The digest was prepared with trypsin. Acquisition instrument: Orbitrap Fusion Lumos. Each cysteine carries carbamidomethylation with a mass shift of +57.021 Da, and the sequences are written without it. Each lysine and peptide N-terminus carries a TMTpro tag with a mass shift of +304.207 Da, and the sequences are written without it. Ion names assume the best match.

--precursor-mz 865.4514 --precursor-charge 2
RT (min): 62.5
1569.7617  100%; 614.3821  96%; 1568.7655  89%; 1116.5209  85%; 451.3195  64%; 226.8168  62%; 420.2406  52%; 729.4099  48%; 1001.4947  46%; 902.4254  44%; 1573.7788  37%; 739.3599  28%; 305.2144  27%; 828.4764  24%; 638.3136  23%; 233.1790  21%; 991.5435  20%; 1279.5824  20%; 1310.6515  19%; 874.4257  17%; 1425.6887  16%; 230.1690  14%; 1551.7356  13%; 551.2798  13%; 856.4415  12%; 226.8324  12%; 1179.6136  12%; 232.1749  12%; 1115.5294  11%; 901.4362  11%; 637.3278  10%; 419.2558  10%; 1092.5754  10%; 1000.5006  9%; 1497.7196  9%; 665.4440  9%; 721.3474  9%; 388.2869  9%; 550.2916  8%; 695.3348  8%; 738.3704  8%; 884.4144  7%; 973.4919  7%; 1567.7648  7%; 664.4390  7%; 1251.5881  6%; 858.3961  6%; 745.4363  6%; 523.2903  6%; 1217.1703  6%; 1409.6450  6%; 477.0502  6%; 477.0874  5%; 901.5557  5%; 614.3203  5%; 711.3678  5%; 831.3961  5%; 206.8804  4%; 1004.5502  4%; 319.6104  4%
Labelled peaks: y1 +K at 451.32, y2 +Y at 614.38, y3 +D at 729.41, y4 +V at 828.48, y5 +Y at 991.54, y7 +ST at 1179.61, y8 +M at 1310.65, b1 +N[+0.9840] at 420.24, b2 +M at 551.28, b3 +S at 638.31, b4 +T at 739.36, b5 +Y at 902.43, b6 +V at 1001.49, b7 +D at 1116.52, b8 +Y at 1279.58, b4-18 at 721.35, b5-18 at 884.41, a2 at 523.29, a4 at 711.37, a5 at 874.43, a6 at 973.49, a8 at 1251.59, prec-18^2 at 856.44, whole tag at 305.21
Interpretation: N[+0.9840]MSTYVDYK
Assignment confidence: 0.99
Next best: n/a
Elemental formula: C65[13C]14H122N12[15N]4O24S
Calculated mass: 1728.8890 Da
Error: -0.4 ppm
Intensity explained: 55%
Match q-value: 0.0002
Residues whose order the peaks leave open: none